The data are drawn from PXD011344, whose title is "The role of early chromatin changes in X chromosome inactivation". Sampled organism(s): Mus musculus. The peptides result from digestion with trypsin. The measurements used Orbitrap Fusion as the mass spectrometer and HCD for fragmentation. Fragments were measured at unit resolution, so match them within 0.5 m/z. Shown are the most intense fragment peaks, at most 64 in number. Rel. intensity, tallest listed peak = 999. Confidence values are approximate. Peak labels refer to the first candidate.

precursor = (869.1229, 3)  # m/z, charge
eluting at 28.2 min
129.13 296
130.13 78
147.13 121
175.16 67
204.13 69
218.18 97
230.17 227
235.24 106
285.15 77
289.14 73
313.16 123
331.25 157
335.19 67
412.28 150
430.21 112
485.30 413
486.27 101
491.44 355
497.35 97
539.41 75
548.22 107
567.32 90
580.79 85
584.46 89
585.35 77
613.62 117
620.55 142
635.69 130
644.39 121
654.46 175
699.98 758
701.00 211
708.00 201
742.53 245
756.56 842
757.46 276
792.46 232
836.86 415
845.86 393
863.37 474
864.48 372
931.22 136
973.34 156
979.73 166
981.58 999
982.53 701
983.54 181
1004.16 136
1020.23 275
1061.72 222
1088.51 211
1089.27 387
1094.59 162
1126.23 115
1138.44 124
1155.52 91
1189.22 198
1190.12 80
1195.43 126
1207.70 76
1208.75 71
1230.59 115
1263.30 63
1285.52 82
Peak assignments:
| m/z | ion |
|---|---|
| 147.13 | y1 +K |
| 218.18 | y2 +A |
| 289.14 | y3 +A |
| 485.30 | y5 +PV |
| 981.58 | y9 |
| 491.44 | y9²⁺ |
| 1094.59 | y10 +I |
| 1207.70 | y11 +L |
| 1020.23 | y18²⁺ |
| 1088.51 | y19²⁺ +H |
| 1138.44 | y20²⁺ +V |
| 230.17 | b2 +TQ |
| 331.25 | b3 +T |
| 430.21 | b4 +V |
| 567.32 | b5 +H |
| 654.46 | b6 +S |
| 635.69 | b11²⁺ |
| 699.98 | b12²⁺ +Q |
| 756.56 | b13²⁺ +L |
| 620.55 | b16³⁺ +IPH |
| 979.73 | b17²⁺ +V |
| 708.00 | b18³⁺ +Y |
| 1230.59 | b22²⁺ |
| 129.13 | y1-H2O |
| 313.16 | b3-H2O |
| 412.28 | b4-H2O |
| 539.41 | a5 |
| 863.37 | parent-H2O³⁺ |
| 486.27 | y5 iso1 |
| 982.53 | y9 iso1 |
| 1208.75 | y11 iso1 |
Interpretation: TQTVHSTYSHQQLIPHVYPVAAK - 99%
PTMs: none; Chemical formula: C118H181N33O34; Precursor mass error: +0.8 ppm; Explained intensity: 60%; Protein match: Latent-transforming growth factor beta-binding protein 1 (Ltbp1, Q8CG19)